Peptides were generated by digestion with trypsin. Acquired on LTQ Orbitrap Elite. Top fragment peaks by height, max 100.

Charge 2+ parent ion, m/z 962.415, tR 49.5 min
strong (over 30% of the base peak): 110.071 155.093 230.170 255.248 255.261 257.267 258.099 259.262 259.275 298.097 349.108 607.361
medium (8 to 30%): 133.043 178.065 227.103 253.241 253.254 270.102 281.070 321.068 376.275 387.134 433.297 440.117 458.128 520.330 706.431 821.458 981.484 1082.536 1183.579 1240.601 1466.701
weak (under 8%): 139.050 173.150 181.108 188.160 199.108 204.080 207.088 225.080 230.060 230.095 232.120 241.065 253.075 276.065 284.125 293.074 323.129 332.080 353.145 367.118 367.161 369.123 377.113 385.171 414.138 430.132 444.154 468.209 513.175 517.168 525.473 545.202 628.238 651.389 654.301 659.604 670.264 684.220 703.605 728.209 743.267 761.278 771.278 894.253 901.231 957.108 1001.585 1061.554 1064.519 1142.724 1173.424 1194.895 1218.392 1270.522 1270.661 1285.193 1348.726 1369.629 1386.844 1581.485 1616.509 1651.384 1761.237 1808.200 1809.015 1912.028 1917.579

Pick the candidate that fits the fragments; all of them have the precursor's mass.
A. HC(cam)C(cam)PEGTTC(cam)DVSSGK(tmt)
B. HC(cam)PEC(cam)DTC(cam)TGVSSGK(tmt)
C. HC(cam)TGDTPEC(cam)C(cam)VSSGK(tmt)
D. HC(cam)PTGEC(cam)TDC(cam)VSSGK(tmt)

Candidate A: HC(cam)C(cam)PEGTTC(cam)DVSSGK(tmt).

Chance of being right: 99%
Peak identities:
imm. H	110.071
imm. C(cam)	133.043
cleaved tag	230.170
a2	270.102
internal PEG	284.125
b2	298.097
internal C(cam)PE-H2O	369.123
y1	376.275
internal TC(cam)D	377.113
internal PEGT	385.171
internal C(cam)PE	387.134
a3	430.132
y2	433.297
b3-H2O	440.117
internal C(cam)PEG	444.154
b3	458.128
y3	520.330
y4	607.361
b5	684.220
y5	706.431
y6	821.458
y7	981.484
y8-H2O	1064.519
y8	1082.536
y9	1183.579
b10	1218.392
y10	1240.601
y12	1466.701